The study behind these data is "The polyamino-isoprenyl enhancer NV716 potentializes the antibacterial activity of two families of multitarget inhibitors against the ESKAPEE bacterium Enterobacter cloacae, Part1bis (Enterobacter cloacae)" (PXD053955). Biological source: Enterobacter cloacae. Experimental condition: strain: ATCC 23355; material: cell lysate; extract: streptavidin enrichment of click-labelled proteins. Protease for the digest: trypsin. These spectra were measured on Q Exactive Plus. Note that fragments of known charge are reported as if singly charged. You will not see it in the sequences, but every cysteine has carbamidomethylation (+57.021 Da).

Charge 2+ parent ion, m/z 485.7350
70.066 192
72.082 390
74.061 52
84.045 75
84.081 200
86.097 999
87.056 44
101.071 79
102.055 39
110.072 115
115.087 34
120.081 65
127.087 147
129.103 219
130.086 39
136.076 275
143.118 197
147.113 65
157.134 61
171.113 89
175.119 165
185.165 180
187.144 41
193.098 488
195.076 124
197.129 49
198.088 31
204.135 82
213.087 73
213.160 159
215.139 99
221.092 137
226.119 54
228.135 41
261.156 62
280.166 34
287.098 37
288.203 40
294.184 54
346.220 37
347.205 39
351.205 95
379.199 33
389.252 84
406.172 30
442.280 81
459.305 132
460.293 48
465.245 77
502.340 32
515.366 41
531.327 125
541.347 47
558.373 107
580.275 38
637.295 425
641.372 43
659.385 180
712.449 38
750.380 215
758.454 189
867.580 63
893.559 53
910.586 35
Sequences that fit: {"GYIGDNFGK": 0.99}
Mods: none | Formula: C44H63N11O14 | Mass error: -0.2 ppm | Cleavages seen: 7 of 8 | From protein: DNA topoisomerase 1 (topA, A0A7H8UJN0) | Residues: 337-345 | Neutral mass: 969.455 Da
Assignments:
147.11 → y1
204.14 → y2
351.21 → y3
465.25 → y4
580.28 → y5
637.30 → y6
750.38 → y7
221.09 → b2
129.10 → y1-H2O
130.09 → y1-NH3
193.10 → a2
287.10 → internal GDN
84.08 → Imm-K-NH3
86.10 → Imm-L/I
87.06 → Imm-N
120.08 → Imm-F
136.08 → Imm-Y